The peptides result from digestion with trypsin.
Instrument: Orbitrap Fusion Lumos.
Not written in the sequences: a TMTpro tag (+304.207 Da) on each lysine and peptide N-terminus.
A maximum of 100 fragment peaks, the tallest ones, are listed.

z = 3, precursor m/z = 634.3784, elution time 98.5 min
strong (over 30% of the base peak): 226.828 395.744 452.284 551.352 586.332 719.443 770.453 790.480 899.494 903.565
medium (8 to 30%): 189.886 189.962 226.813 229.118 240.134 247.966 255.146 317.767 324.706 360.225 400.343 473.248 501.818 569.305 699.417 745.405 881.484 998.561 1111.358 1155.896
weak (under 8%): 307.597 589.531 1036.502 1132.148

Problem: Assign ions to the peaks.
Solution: y4 = 473.25, y5 = 586.33, y6 = 699.42, y7 = 770.45, y8 = 899.49, y9 = 998.56, b1 = 452.28, b2 = 551.35, b4 = 719.44, b5 = 790.48, b6 = 903.57, y2-NH3 = 255.15, y5-NH3 = 569.31, y8-H2O = 881.48, VE internal = 229.12, PAA internal = 240.13

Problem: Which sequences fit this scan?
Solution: FVPAALVEAILNSPR
Confidence in the match: 0.99

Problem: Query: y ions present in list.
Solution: y4, y5, y6, y7, y8 and y9.